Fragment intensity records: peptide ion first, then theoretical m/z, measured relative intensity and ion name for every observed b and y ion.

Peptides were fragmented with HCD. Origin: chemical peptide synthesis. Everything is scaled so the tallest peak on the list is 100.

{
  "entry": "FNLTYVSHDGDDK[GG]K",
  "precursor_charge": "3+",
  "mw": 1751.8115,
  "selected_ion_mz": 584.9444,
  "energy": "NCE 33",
  "Mz": [1378.6233, 1277.5757, 1114.5123, 1015.4439, 928.4119, 803.3788, 791.3530, 746.3574, 689.8153, 676.3260, 639.2914, 619.3046, 557.7598, 508.2256, 504.2776, 476.2504, 464.7096, 389.2507, 375.2027, 262.1186, 147.1128],
  "rel": [5, 8, 20, 60, 27, 22, 44, 48, 80, 32, 70, 5, 37, 52, 21, 2, 31, 20, 6, 100, 6],
  "label": ["y11", "y10", "y9", "y8", "y7", "y13^2+", "y6", "y12^2+", "y11^2+", "y5", "y10^2+", "y4", "y9^2+", "y8^2+", "y3", "b4", "y7^2+", "y2", "b3", "b2", "y1"]
}

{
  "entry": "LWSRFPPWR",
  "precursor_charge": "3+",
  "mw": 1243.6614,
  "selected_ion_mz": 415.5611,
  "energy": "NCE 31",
  "Mz": [702.3722, 690.3722, 566.2960, 555.3038, 543.3038, 473.2563, 458.2510, 429.7403, 361.1983, 300.1707, 278.1555, 175.1190],
  "rel": [12, 5, 100, 18, 6, 73, 16, 2, 2, 2, 2, 22],
  "label": ["y5", "b5", "y8^2+", "y4", "b4", "y7^2+", "y3", "y6^2+", "y2", "b2", "y4^2+", "y1"]
}

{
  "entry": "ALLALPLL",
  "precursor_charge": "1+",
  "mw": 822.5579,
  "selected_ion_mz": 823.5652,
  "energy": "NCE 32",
  "Mz": [692.4705, 579.3865, 482.3337, 455.3228, 369.2496, 342.2387, 298.2125, 245.1860, 185.1284],
  "rel": [2, 5, 7, 12, 100, 77, 40, 11, 24],
  "label": ["b7", "b6", "b5", "y4", "b4", "y3", "b3", "y2", "b2"]
}